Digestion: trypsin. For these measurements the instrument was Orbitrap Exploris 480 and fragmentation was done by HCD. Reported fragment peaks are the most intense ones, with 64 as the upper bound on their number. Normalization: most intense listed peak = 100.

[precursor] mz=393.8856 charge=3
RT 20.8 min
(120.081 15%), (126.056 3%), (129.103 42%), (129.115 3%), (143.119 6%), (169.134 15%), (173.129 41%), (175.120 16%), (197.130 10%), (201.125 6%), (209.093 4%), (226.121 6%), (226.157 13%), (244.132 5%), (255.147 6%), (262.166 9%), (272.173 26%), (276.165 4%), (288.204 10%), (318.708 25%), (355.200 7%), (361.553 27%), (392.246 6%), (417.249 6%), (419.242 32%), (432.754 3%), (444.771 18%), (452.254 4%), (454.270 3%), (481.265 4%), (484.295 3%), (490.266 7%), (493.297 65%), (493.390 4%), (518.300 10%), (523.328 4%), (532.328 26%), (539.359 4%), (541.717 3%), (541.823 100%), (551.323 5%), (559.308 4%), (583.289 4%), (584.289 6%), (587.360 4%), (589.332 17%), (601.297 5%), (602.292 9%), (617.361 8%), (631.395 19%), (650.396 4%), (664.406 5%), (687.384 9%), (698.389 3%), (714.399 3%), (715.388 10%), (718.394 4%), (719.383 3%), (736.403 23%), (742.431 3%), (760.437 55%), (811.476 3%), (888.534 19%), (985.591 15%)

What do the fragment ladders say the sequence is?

Converting the precursor at m/z 393.8856 (3+) to neutral mass gives 1178.635 Da.

y ladder (C-terminus first), start = water + proton (19.018):
y1 175.120: +156.102 = R
y2 288.204: +113.084 = L/I
y3 417.249: +129.045 = E
y4 518.300: +101.051 = T
y5 589.332: +71.032 = A
y6 736.403: +147.071 = F
From the last y ion to the whole peptide (MH+): 443.24 = a gap of unknown composition

Putting the steps together: [443.24 Da]FATELR. This is not a full sequence. Each L may be isoleucine.

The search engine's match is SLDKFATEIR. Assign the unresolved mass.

Gap 443.24 -> SLDK (443.238)
Total: 1178.630 Da calculated, 1178.635 Da from the precursor.

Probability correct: 99%
Interpreted peaks:
m/z 175.120: y1+
m/z 288.204: y2+
m/z 417.249: y3+
m/z 518.300: y4+
m/z 589.332: y5+
m/z 736.403: y6+
m/z 432.754: y7++
m/z 490.266: y8++
m/z 201.125: b2+
m/z 718.394: y6-H2O+
m/z 719.383: y6-NH3+
m/z 481.265: y8-H2O++
m/z 173.129: a2+
m/z 120.081: imm. F
m/z 129.115: imm. R